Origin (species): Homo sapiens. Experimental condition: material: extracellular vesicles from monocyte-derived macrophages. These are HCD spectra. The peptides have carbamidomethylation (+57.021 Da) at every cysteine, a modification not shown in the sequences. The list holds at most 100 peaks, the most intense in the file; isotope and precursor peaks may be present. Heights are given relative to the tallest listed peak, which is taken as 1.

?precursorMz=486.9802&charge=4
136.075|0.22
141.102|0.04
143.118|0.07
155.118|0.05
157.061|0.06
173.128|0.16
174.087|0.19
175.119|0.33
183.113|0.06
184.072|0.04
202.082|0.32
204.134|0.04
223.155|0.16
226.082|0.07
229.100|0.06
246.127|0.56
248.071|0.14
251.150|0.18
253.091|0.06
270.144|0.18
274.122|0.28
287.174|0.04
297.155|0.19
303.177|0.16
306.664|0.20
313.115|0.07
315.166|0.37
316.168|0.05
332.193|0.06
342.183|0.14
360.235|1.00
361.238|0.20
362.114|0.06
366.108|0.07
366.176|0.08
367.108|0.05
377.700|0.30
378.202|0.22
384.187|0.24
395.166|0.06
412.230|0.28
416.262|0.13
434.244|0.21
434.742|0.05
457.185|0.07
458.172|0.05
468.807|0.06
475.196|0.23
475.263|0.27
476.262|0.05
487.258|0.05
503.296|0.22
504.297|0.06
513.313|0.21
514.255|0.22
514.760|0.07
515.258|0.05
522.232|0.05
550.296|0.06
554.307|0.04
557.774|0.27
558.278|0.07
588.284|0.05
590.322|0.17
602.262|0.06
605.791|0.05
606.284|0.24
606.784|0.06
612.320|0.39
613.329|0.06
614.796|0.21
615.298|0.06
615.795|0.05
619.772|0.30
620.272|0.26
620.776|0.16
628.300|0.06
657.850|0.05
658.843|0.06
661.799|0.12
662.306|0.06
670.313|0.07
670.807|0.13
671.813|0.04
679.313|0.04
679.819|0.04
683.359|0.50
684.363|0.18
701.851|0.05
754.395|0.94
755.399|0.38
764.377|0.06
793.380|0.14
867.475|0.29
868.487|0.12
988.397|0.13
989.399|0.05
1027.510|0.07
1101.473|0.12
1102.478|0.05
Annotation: 360.24 y3 +KRG | 475.26 y4 +D | 612.32 y5 +H | 306.66 y5^2 | 683.36 y6 +A | 342.18 y6^2 | 754.40 y7 +A | 377.70 y7^2 | 867.48 y8 +I | 434.24 y8^2 | 1027.51 y9 +C | 514.26 y9^2 | 557.77 y10^2 +S | 614.80 y11^2 +N | 679.31 y12^2 +E | 202.08 b2 +NS | 315.17 b3 +L | 475.20 b4 +C | 588.28 b5 +I | 605.79 y11-H2O^2 | 606.28 y11-NH3^2 | 670.31 y12-H2O^2 | 670.81 y12-NH3^2 | 184.07 b2-H2O | 297.16 b3-H2O | 457.19 b4-H2O | 458.17 b4-NH3 | 174.09 a2 | 287.17 a3 | 246.13 int. LC-CO | 248.07 int. SC | 253.09 int. HD | 274.12 int. LC | 362.11 int. NSC | 395.17 int. AAHD | 316.17 b3 isotope | 361.24 y3 isotope | 378.20 y7^2 isotope | 434.74 y8^2 isotope | 476.26 y4 isotope | 514.76 y9^2 isotope | 515.26 y9^2 2nd isotope | 558.28 y10^2 isotope | 606.78 y11-NH3^2 isotope | 613.33 y5 isotope | 615.30 y11^2 isotope | 615.80 y11^2 2nd isotope | 679.82 y12^2 isotope | 684.36 y6 isotope | 755.40 y7 isotope
Rank 1: NSLCIENSCIAAHDKRG (0.99)
Theoretical neutral mass: 1943.8942 Da
Error: -1.3 ppm
Matched intensity: 64%
Source protein: Transforming growth factor-beta-induced protein ig-h3 (TGFBI, Q15582)
Species: Homo sapiens
Precursor neutral mass: 1943.892 Da